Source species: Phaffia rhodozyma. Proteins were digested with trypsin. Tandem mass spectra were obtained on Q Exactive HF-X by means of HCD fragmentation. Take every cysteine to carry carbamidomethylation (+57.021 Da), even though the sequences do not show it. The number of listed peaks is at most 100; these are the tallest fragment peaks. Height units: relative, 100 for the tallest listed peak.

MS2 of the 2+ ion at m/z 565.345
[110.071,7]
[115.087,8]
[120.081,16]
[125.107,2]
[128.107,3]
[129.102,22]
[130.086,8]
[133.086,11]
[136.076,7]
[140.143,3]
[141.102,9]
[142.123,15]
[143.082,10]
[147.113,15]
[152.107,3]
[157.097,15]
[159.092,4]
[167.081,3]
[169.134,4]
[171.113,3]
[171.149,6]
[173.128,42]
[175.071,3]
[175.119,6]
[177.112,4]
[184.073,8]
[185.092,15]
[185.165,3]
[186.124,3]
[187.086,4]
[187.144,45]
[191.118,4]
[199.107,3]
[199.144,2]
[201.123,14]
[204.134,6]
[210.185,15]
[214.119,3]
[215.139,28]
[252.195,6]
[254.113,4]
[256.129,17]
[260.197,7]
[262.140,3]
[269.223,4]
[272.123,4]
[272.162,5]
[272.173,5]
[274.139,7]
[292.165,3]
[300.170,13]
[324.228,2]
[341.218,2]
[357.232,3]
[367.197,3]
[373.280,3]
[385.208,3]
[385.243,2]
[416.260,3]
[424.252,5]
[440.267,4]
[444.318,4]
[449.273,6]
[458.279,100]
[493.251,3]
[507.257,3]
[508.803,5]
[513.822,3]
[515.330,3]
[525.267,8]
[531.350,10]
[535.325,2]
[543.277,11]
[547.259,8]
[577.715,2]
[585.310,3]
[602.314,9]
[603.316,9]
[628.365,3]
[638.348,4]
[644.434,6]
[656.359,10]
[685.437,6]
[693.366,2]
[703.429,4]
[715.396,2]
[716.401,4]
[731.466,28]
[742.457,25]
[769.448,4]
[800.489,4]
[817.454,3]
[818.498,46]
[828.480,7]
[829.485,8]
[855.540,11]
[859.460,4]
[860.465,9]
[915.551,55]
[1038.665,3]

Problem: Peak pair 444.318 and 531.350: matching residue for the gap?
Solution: Observed difference: 87.032. Matching residue: serine (S). Residue mass: 87.032.

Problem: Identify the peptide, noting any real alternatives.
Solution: ITPSSLSAILK
Certainty: 0.99

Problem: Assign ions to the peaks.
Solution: {"129.102": "y1-H2O", "130.086": "y1-NH3", "147.113": "y1", "157.097": "int. PS-CO", "167.081": "int. PS-H2O", "171.113": "int. TP-CO", "173.128": "int. SL-CO", "175.071": "int. SS", "185.092": "int. PS", "187.144": "a2", "199.107": "int. TP", "201.123": "int. SL", "215.139": "b2", "254.113": "int. PSS-H2O", "260.197": "y2", "272.123": "int. PSS", "272.162": "int. LSA", "357.232": "y7-H2O^2", "373.280": "y3", "385.208": "int. PSSL", "385.243": "int. LSAI", "444.318": "y4", "449.273": "y9-H2O^2", "458.279": "y9^2", "508.803": "y10^2", "531.350": "y5", "543.277": "int. PSSLSA", "644.434": "y6", "731.466": "y7", "800.489": "y8-H2O", "818.498": "y8", "915.551": "y9"}

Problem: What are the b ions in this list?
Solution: b2.

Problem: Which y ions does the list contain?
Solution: y1, y2, y3, y4, y5, y6, y7, y8, y9 and y10.

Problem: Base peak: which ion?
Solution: m/z 458.279 is due to y9^2, that is, the last 9 residues (PSSLSAILK), charge 2+.

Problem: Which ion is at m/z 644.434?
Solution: m/z 644.434: y6, the last 6 residues (LSAILK), charge 1+.